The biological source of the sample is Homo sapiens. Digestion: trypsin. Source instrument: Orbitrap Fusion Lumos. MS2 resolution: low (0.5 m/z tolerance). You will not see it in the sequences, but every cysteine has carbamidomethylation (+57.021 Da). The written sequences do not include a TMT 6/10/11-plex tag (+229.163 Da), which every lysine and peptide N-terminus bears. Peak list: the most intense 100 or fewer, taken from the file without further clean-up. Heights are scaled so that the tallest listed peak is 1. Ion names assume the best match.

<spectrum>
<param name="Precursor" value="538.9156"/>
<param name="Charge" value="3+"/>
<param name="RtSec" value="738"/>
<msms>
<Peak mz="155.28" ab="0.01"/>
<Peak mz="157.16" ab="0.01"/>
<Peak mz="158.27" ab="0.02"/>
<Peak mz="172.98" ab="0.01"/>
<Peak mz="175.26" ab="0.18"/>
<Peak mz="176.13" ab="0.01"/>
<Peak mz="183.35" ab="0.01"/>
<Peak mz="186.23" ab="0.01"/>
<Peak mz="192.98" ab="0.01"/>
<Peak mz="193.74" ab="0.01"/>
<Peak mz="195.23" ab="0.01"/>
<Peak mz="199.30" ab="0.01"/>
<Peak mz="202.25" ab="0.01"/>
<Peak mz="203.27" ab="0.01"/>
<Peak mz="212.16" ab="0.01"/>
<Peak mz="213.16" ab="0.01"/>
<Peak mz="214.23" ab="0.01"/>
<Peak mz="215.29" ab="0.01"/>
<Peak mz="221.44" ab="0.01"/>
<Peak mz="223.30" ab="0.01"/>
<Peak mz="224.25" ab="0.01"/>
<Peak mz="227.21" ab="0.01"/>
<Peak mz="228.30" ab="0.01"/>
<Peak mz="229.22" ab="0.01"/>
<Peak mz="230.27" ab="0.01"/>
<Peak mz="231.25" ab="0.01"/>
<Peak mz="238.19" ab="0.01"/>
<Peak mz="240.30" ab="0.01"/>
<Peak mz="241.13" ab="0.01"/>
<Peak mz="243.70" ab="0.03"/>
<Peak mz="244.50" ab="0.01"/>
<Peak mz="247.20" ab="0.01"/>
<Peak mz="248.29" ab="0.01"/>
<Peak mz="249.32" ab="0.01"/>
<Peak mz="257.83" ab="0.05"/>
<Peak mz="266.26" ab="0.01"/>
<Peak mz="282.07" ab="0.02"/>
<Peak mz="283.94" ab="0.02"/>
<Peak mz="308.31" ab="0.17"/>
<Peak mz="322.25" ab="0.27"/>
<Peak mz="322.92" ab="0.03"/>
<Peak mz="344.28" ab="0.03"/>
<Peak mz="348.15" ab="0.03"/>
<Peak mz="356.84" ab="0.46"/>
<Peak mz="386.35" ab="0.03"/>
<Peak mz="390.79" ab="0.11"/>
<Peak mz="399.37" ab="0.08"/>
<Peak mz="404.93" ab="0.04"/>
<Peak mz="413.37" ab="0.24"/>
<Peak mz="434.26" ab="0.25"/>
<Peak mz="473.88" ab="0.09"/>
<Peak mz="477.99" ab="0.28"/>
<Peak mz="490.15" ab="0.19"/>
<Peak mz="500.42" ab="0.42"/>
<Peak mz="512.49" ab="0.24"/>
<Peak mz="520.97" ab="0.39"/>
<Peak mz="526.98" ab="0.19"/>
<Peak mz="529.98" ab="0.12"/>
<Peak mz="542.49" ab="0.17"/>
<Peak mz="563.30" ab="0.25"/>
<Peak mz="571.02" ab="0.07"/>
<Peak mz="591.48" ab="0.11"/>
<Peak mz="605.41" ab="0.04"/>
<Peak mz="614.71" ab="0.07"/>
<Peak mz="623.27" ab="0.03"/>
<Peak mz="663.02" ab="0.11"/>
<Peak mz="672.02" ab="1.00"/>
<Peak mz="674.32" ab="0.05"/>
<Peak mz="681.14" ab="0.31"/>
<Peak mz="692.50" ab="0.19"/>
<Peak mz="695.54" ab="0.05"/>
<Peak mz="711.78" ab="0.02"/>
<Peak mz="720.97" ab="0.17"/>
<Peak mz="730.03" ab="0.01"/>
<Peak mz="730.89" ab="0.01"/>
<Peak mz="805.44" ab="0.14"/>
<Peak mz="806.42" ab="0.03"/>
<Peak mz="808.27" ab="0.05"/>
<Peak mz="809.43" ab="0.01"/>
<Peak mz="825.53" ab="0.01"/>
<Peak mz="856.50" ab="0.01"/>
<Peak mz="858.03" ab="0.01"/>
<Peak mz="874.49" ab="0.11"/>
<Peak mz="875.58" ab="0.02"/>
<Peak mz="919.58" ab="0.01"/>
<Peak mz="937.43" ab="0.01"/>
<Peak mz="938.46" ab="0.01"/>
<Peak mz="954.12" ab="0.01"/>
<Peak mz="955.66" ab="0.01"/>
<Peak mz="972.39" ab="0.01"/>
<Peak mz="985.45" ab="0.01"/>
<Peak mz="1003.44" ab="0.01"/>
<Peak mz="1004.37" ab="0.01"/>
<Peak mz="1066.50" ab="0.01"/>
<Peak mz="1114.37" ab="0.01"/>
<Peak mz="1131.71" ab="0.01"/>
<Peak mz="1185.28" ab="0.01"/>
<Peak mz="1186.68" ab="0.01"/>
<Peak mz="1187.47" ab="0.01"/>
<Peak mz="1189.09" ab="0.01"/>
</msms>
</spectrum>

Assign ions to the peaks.
y1 = 175.26; b2²⁺ = 257.83; b3²⁺ = 322.25; b4-H3PO4²⁺ = 356.84; b1 = 386.35; b5-H3PO4²⁺ = 413.37; y4 = 434.26; b6-H3PO4²⁺ or y8-H2O²⁺ = 477.99; b6²⁺ = 526.98; b7-H3PO4²⁺ or y9-H2O²⁺ = 542.49; y5 = 563.30; b8-H3PO4²⁺ = 571.02; b7²⁺ = 591.48; b9-H3PO4²⁺ = 614.71; b10-H3PO4²⁺ = 672.02; y6-H2O = 674.32; b10-H2O²⁺ = 711.78; b10²⁺ = 720.97; y7 = 805.44; y7 13C = 806.42; b5-H3PO4 = 825.53; y8-H3PO4 = 874.49; y8-H3PO4 13C = 875.58

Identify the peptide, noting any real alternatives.
RQES[+79.9663]LEEGSDR
How sure: confident

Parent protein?
Rho guanine nucleotide exchange factor 18 (ARHGEF18, Q6ZSZ5), residues 513 to 523.

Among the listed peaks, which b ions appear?
b1, b2, b3, b6, b7 and b10.

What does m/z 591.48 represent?
The peak at m/z 591.48 is b7²⁺: the first 7 residues (RQESLEE), charge 2+.

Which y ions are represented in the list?
y1, y4, y5 and y7.